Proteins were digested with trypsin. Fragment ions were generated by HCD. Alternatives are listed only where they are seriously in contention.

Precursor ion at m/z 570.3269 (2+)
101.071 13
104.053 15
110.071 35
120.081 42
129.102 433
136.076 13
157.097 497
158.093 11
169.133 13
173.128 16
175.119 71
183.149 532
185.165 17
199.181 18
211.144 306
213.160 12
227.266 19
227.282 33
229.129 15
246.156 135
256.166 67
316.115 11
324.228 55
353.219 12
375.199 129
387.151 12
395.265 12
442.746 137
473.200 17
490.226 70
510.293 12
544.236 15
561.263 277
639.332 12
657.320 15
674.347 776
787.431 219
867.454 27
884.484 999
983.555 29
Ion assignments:
- y1+ +R, 175.119
- y2+ +A, 246.156
- y3+ +E, 375.199
- y4+ +D, 490.226
- y5+ +A, 561.263
- y6+ +I, 674.347
- y7+ +I, 787.431
- y8+ +P, 884.484
- y8++, 442.746
- y9+ +V, 983.555
- b1+ +[Carbamyl]-L, 157.097
- b2+ +V, 256.166
- b3+ +P, 353.219
- y1-NH3+, 158.093
- y2-NH3+, 229.129
- y4-NH3+, 473.200
- y5-NH3+, 544.236
- y6-NH3+, 657.320
- y8-NH3+, 867.454
- a1+, 129.102
- PI-CO internal, 183.149
- PI internal, 211.144
- ADE internal, 316.115
- PII internal, 324.228
- ADEA internal, 387.151
- PIIA internal, 395.265
- PIIAD internal, 510.293
- PIIADE internal, 639.332
Peptide: [Carbamyl]-LVPIIADEAR
Assignment confidence: 90%
Calculated monoisotopic mass: 1138.6346 Da
Bond coverage: 9 of 9
Precursor neutral mass: 1138.639 Da
Residues the ladder does not order: none